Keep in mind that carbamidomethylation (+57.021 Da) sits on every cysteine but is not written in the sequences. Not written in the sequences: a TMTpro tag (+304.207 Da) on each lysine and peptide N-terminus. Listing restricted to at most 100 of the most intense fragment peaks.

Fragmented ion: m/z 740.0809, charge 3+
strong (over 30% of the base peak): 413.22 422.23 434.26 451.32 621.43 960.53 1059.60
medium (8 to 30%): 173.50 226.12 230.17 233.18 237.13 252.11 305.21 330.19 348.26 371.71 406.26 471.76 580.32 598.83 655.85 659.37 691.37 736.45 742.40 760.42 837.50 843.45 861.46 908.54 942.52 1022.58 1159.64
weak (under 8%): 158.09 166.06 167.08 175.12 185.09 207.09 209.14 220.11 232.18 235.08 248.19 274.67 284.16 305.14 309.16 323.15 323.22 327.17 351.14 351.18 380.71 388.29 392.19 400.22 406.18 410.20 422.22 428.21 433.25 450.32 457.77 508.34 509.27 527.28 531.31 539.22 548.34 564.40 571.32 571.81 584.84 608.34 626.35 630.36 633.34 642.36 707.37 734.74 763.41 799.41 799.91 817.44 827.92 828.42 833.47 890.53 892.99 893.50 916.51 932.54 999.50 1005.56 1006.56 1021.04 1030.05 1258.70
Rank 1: EPQTTVVHNATDGIK
ID confidence: 99%
Modifications: only the fixed ones
Theoretical neutral mass: 2217.2250 Da
Mass error: -1.9 ppm
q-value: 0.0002
From protein: Calcium/calmodulin-dependent protein kinase type II subunit gamma (Camk2g, P11730)
Location: 363-377
Identified fragments: 209.14 is internal VH-CO | 226.12 is internal PQ | 237.13 is internal VH | 252.11 is internal HN | 305.21 is tag ion | 309.16 is internal PQT-H2O | 323.15 is internal HNA | 327.17 is internal PQT | 351.18 is internal VHN | 406.26 is a1 | 422.22 is internal VHNA | 428.21 is internal PQTT | 434.26 is b1 | 451.32 is y1 | 527.28 is internal PQTTV | 531.31 is b2 | 564.40 is y2 | 571.32 is y8-H2O(2+) | 571.81 is y8-NH3(2+) | 580.32 is y8(2+) | 598.83 is b8(2+) | 621.43 is y3 | 626.35 is internal PQTTVV | 655.85 is b9(2+) | 659.37 is b3 | 691.37 is b10(2+) | 736.45 is y4 | 742.40 is b4-H2O | 760.42 is b4 | 799.41 is b12(2+) | 799.91 is b12(2+) M+1 | 827.92 is b13(2+) | 828.42 is b13(2+) M+1 | 833.47 is a5 | 837.50 is y5 | 843.45 is b5-H2O | 861.46 is b5 | 890.53 is y6-H2O | 892.99 is y14(2+) | 893.50 is y14(2+) M+1 | 908.54 is y6 | 932.54 is a6 | 942.52 is b6-H2O | 960.53 is b6 | 1005.56 is y7-NH3 | 1006.56 is y7-NH3 M+1 | 1022.58 is y7 | 1059.60 is b7 | 1159.64 is y8 | 1258.70 is y9

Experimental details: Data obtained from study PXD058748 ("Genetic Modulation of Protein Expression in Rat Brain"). The biological material was derived from Rattus norvegicus. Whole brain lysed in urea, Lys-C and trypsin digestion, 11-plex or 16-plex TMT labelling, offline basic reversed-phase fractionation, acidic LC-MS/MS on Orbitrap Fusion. Recorded for this sample: material: whole brain. The enzyme used for digestion was trypsin. MS/MS on Orbitrap Fusion, fragmentation by HCD.